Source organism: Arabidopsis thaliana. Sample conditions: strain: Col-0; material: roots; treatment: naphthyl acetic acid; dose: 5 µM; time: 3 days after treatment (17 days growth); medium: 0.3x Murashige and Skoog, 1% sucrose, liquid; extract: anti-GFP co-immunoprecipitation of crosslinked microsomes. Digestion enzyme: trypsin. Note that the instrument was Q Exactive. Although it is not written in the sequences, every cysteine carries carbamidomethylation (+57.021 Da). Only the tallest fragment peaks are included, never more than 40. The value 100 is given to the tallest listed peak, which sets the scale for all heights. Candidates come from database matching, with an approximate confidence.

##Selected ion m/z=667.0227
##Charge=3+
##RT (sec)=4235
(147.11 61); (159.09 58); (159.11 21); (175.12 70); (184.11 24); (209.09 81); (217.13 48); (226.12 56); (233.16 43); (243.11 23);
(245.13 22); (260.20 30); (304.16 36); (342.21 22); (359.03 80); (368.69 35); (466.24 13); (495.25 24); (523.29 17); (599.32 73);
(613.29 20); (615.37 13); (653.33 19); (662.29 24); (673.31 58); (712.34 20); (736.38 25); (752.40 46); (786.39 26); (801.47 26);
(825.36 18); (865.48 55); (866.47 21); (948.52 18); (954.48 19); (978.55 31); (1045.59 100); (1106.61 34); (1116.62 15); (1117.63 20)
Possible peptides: {"NKVDAAHFAPFWNQIIK": "confident, 99%"}
PTMs: none
Molecular formula: C95H139N25O23
Monoisotopic mass: 1998.0476 Da
Intensity explained: 45%
Bond coverage: 10 of 16
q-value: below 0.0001
Measured neutral mass: 1998.046 Da
Peak labels: y1 = 147.11, immonium W = 159.09, b2-NH3 = 226.12, y2 = 260.20, b3 = 342.21, b7²⁺ = 368.69, y8²⁺ = 523.29, b6 = 599.32, y5 = 615.37, int(PFWNQ) = 673.31, b7 = 736.38, y6 = 801.47, y7 = 948.52, b9 = 954.48, y8 = 1045.59, y9 = 1116.62, y9 isotope = 1117.63